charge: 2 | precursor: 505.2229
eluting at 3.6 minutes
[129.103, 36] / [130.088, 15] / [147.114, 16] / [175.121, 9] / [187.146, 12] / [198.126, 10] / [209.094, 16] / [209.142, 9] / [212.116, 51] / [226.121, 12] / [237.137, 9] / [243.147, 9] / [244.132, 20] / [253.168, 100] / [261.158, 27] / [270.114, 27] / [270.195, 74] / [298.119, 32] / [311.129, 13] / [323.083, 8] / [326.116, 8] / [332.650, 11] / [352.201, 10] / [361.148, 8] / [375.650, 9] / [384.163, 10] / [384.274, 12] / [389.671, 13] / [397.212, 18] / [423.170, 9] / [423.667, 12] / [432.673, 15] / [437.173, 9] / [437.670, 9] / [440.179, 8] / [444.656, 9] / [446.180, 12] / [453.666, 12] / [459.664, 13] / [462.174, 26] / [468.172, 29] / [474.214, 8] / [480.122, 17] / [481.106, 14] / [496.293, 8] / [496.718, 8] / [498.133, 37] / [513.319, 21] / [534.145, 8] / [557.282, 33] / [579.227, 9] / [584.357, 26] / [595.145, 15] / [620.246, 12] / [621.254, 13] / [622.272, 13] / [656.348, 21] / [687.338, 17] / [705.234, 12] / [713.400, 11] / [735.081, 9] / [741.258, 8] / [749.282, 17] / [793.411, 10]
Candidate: KNM(+15.99)DENDK (more likely than not, 70%)
Measured neutral mass: 1008.431 Da
Peaks accounted for: [(147.114, "y(1)"), (620.246, "y(5)"), (243.147, "b(2)"), (129.103, "y(1)-H2O"), (130.088, "y(1)-NH3"), (244.132, "y(2)-H2O"), (749.282, "y(6)-H2O"), (226.121, "b(2)-NH3")]

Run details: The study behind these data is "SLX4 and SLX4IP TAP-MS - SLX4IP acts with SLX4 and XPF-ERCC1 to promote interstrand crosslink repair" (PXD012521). The sample was obtained from Homo sapiens. Sample conditions: strain: HEK293T; material: cells; treatment: mitomycin C; dose: 100 ng/ml; time: 24 h; extract: tandem affinity purification (streptavidin and S-protein beads). Proteins were digested with trypsin. Fragmentation was carried out by HCD, with Q Exactive as the instrument.